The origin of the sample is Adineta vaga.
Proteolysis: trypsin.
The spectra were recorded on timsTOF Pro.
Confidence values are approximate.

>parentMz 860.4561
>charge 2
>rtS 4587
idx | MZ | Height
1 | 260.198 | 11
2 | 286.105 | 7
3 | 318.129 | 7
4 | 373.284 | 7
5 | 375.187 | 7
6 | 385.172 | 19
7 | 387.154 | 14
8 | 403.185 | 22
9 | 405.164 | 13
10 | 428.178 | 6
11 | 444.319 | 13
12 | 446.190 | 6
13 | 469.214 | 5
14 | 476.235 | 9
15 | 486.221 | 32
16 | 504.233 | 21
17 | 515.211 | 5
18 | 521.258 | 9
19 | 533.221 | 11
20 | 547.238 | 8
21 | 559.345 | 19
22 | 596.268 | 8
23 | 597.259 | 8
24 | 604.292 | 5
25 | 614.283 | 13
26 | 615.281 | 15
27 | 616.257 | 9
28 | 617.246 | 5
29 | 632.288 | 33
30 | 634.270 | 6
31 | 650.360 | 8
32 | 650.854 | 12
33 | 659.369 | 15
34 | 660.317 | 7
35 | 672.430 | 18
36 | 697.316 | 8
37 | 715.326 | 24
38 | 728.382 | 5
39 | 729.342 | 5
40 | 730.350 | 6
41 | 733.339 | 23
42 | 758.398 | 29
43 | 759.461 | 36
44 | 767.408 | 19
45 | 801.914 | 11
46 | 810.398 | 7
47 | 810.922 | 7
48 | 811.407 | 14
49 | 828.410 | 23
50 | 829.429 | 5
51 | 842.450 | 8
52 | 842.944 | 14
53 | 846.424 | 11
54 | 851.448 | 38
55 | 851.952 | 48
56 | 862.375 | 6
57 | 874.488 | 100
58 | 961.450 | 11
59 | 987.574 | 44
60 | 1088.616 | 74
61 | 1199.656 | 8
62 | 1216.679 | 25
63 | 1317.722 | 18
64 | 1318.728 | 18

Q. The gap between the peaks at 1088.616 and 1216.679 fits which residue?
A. Between the peaks lies a gap of 128.063, matching glutamine (Q), for which the residue mass is 128.059.

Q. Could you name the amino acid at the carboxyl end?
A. Lysine, symbol K.

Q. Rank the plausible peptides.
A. VSSETQTIDSLDALLK [99%]

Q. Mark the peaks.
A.
260.198 y2+
318.129 int SET
373.284 y3+
375.187 a4+
385.172 b4-H2O+
403.185 b4+
405.164 int SSET
444.319 y4+
446.190 int SETQ
476.235 a5+
486.221 b5-H2O+
504.233 b5+
559.345 y5+
604.292 a6+
614.283 b6-H2O+
632.288 b6+
650.360 y12-H2O++
650.854 y12-NH3++
659.369 y12++
672.430 y6+
715.326 b7-H2O+
733.339 b7+
758.398 y14-H2O++
759.461 y7+
767.408 y14++
801.914 y15-H2O++
810.922 y15++
828.410 b8-H2O+
846.424 b8+
851.448 precursor-H2O++
851.952 precursor-NH3++
874.488 y8+
961.450 b9+
987.574 y9+
1088.616 y10+
1199.656 y11-NH3+
1216.679 y11+
1317.722 y12+
1318.728 y12+ isotope

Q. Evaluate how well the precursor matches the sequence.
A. The calculated m/z equals 860.4542; accordingly, the error equals +2.2 ppm.

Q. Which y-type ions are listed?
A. y2, y3, y4, y5, y6, y7, y8, y9, y10, y11, y12, y14 and y15.

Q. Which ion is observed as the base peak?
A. Peak m/z 874.488 -> y8+: the last 8 residues (DSLDALLK), charge 1+.

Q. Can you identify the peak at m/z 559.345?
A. The peak at m/z 559.345 is the ion y5+, which here means the last 5 residues (DALLK), charge 1+.